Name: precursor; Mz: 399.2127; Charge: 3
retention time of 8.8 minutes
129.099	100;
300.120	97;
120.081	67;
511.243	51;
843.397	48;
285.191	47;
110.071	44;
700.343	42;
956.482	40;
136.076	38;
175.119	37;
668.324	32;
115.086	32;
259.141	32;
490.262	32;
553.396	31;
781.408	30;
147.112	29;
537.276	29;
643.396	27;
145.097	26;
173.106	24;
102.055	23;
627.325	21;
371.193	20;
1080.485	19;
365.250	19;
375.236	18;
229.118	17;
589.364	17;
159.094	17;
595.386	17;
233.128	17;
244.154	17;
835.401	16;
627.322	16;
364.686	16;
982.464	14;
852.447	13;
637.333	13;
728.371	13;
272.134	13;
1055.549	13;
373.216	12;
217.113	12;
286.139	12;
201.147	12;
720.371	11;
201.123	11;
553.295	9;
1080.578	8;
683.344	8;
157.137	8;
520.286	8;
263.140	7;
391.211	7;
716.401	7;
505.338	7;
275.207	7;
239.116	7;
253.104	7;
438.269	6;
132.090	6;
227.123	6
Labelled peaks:
Imm-E: 102.055
Imm-Y: 136.076
y1: 147.112
y2: 275.207
y6++: 391.211
y3: 438.269
y4: 553.295
y5: 668.324
y6: 781.408
y7: 852.447
Proposed peptides: {"LETALDDYKK": "good, 90%"}
Chemical formula: C53H86N12O19; Theoretical neutral mass: 1194.6132 Da; Explained intensity: 13%; Bond coverage: 7 of 9; Stretches of unproven order: L1-T3

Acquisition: Protein digestion was performed with trypsin.